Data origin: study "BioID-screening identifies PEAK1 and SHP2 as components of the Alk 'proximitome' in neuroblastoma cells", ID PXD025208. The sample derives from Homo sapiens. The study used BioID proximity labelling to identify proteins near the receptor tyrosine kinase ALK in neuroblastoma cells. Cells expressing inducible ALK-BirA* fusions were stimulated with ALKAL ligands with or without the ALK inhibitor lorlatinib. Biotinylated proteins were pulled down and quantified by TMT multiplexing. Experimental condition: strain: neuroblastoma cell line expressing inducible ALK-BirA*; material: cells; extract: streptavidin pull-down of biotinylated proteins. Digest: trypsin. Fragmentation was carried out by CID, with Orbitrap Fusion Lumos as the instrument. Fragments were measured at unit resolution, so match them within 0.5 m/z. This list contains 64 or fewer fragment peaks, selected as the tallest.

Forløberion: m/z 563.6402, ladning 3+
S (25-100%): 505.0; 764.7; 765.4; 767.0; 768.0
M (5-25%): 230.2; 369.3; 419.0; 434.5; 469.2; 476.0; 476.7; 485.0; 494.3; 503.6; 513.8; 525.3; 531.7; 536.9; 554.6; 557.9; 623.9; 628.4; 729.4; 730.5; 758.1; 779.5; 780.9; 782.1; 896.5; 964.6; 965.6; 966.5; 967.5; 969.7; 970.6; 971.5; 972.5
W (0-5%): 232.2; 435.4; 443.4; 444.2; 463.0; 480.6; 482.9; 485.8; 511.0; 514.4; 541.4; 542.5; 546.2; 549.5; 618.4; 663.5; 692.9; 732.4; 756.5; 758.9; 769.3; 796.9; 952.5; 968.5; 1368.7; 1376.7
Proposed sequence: (tmtpro)-EALNSC(mmts)NK(tmtpro)R
Estimated confidence: highly likely
Runners-up: none
Calculated mass: 1687.8995 Da
Matched intensity: 9%
Source protein: Nucleolin (NCL, P19338)
Residues: 538-546
Species: Homo sapiens
Precursor neutral mass: 1687.899 Da
Residues the ladder does not order: A2-L3, S5-C6, N7-K8
Fragment ions:
  476.0 b_6-H2O^2+
  485.0 b_6^2+
  557.9 parent-H2O^3+
  618.4 b_3
  628.4 y_8^2+
  732.4 b_4
  758.1 b_8^2+